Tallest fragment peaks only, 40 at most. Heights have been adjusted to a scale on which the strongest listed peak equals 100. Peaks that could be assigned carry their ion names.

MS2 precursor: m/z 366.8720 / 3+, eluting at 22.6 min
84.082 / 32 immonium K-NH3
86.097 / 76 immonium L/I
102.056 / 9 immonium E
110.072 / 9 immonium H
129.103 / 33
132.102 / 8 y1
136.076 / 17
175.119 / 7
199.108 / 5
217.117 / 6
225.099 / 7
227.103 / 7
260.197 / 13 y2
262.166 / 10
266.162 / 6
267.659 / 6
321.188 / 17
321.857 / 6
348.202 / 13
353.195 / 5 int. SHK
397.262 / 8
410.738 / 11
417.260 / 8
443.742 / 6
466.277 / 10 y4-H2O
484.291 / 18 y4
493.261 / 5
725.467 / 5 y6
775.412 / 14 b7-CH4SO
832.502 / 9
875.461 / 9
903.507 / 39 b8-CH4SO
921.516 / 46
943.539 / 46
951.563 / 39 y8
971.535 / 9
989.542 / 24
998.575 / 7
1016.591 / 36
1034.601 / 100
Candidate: M(ox)PEKLSHKL - confident, 99%
Modifications: oxidation on M1 | Matched intensity: 37% | Backbone bonds with an ion: 5 of 8 | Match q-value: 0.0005 | Protein: Small ribosomal subunit protein uS7m (MRPS7, Q9Y2R9) | Location: 201-209 | Observed mass: 1097.594 Da | Order taken from the database: P2-E3, K4-L5, S6-H7

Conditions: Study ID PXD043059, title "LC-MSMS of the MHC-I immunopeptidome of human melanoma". The material is from Homo sapiens. The experiment did not involve protease digestion of the sample. The mass spectrometer was orbitrap.